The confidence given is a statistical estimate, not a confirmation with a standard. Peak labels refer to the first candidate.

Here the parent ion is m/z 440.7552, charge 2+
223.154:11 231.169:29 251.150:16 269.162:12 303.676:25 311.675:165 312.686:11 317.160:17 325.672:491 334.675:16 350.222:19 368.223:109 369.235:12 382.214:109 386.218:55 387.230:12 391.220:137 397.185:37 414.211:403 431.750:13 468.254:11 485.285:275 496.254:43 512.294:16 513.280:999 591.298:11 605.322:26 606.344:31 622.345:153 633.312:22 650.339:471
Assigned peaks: 223.154: int. HL-CO | 231.169: y2 | 251.150: int. HL | 317.160: b6-NH3++ | 325.672: b6++ | 368.223: y3 | 382.214: b7++ | 397.185: b4-NH3 | 414.211: b4 | 431.750: parent-H2O++ | 485.285: a5 | 496.254: b5-NH3 | 513.280: b5 | 622.345: a6 | 633.312: b6-NH3 | 650.339: b6
Match: RGAEVHLV
Posterior probability: 0.99
Precursor error: +3.6 ppm
Matched intensity: 85%
Backbone bonds with an ion: 4 of 7
Protein: Carbamoyl-phosphate synthase [ammonia], mitochondrial (Cps1, Q8C196)
Species: Mus musculus

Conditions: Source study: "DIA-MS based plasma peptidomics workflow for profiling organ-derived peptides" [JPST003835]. Species sampled: Mus musculus. There was no protease digestion in this experiment. Instrument | timsTOF HT.